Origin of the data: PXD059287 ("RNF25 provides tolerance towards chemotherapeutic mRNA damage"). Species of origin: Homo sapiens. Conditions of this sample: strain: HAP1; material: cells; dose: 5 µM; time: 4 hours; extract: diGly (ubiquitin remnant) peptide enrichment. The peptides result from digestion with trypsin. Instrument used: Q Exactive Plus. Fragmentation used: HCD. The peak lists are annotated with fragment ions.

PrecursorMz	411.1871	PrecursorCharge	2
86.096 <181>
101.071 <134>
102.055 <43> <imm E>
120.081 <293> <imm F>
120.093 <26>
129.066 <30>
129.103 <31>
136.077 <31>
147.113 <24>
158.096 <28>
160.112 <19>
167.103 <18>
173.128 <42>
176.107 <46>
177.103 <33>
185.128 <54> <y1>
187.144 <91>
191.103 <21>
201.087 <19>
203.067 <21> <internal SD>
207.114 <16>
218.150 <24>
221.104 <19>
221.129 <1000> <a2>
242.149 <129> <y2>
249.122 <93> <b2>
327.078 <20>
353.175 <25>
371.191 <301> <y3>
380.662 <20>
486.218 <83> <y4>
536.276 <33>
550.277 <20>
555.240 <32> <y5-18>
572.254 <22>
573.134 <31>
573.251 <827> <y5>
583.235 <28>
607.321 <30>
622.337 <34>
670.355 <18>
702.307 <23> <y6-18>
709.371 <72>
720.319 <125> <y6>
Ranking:
* TFSDEGR[+10.0083], 99%
PTMs: a heavy SILAC label on R7
Monoisotopic mass: 820.3591 Da
Precursor mass error: +0.7 ppm
Intensity explained: 72%
Bonds covered: 6 of 6
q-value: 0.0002
Protein: Zinc finger and BTB domain-containing protein 14 (ZBTB14, O43829)
Residues: 285-291
Protein's organism: Homo sapiens